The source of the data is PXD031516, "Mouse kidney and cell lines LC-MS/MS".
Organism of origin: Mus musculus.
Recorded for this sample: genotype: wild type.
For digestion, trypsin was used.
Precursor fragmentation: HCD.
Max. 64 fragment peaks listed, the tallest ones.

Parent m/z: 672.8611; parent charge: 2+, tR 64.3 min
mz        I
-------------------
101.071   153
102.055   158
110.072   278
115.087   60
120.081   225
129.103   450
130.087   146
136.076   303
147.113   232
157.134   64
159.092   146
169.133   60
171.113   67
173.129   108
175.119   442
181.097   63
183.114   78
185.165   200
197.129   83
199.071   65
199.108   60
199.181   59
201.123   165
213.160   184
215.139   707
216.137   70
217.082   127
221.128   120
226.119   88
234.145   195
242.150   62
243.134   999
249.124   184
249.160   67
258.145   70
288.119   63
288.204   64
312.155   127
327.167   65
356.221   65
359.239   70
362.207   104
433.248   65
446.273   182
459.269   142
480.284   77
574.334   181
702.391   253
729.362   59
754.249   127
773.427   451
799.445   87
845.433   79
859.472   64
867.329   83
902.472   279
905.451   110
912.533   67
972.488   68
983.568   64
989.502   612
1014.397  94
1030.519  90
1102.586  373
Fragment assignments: y1 175.119, y2 288.204, y3 359.239, y4 446.273, y5 574.334, y6 702.391, y7 773.427, y8 902.472, y9 989.502, y10 1102.586, b2 243.134, b3 356.221, a2 215.139, internal LS-28 173.129, internal LS-18 183.114, internal SE-18 199.071, internal LS 201.123, internal SE 217.082, internal SEA 288.119, Imm-Q 101.071, Imm-E 102.055
Assignment: LELSEAQQSALR
Posterior probability: 99%
Could also be: none
Molecular formula: C56H97N17O21
Precursor mass error: +2.3 ppm
Organism: Mus musculus